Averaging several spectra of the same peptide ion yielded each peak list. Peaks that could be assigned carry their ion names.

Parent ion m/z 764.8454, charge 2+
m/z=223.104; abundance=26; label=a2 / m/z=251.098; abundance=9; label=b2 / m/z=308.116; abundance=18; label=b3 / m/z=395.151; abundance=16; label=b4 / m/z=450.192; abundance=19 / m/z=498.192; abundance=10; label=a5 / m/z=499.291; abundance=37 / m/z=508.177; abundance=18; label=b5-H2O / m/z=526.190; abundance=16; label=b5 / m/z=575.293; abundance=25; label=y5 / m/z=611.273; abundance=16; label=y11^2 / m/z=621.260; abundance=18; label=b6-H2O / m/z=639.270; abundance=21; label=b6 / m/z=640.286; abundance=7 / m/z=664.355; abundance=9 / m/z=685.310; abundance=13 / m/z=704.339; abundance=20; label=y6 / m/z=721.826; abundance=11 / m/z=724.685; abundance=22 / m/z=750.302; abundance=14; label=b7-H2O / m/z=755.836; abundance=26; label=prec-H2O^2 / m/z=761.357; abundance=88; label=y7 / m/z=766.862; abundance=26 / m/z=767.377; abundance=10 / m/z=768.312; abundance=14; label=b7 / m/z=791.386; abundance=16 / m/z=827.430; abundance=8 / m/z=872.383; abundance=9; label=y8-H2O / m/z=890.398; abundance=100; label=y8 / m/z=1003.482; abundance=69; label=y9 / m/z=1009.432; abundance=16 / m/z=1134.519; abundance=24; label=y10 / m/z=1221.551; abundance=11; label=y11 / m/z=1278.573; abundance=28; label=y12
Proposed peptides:
- SYGSMLEGEADELK, 99%

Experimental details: The sample comes from Zea mays. Fragmented by CID.